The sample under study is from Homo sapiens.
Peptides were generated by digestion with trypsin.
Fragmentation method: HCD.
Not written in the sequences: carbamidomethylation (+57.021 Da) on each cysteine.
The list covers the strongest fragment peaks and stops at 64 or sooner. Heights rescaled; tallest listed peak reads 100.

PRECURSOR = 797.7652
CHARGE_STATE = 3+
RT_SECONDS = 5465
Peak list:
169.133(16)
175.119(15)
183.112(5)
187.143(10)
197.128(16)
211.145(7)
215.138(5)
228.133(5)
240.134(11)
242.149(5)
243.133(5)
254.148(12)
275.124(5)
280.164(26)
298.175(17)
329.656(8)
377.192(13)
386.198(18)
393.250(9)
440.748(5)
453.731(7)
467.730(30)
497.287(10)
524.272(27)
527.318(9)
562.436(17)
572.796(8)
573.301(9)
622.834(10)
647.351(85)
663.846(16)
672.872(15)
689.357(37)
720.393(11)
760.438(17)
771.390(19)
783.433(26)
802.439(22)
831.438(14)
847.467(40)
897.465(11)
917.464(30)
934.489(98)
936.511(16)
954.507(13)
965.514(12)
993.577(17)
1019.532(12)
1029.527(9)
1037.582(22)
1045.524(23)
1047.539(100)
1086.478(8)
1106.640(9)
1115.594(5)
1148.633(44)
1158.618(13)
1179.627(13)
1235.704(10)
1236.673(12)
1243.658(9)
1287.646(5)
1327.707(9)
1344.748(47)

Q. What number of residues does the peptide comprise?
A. Length: 21 residues.

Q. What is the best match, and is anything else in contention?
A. HHGPQTLYLPVTLSSIPVFQ[Deamidated]R
Reliability: very strong, 99%

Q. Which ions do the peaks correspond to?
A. y1 = 175.119, y5 = 647.351, y6 = 760.438, y7 = 847.467, y10 = 1148.633, y12 = 1344.748, b2 = 275.124, b6²⁺ = 329.656, b7 = 771.390, b7²⁺ = 386.198, b8²⁺ = 467.730, b9 = 1047.539, b9²⁺ = 524.272, b10²⁺ = 572.796, b11 = 1243.658, y8-NH3 = 917.464, y14-NH3²⁺ = 802.439, b7-H2O²⁺ = 377.192, b9-H2O = 1029.527, b12-H2O²⁺ = 663.846, b13-H2O²⁺ = 720.393, internal PV-CO = 169.133, internal TL-CO = 187.143, internal PV = 197.128, internal LP = 211.145, internal TL = 215.138, internal PVT-H2O = 280.164, internal PVT = 298.175, b10²⁺ M+1 = 573.301

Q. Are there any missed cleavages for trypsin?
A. No site was missed.

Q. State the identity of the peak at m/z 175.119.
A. For m/z 175.119, the assignment is y1: the last residue (R), charge 1+.

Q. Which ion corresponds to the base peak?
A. m/z 1047.539 corresponds to b9, i.e. the first 9 residues (HHGPQTLYL), charge 1+.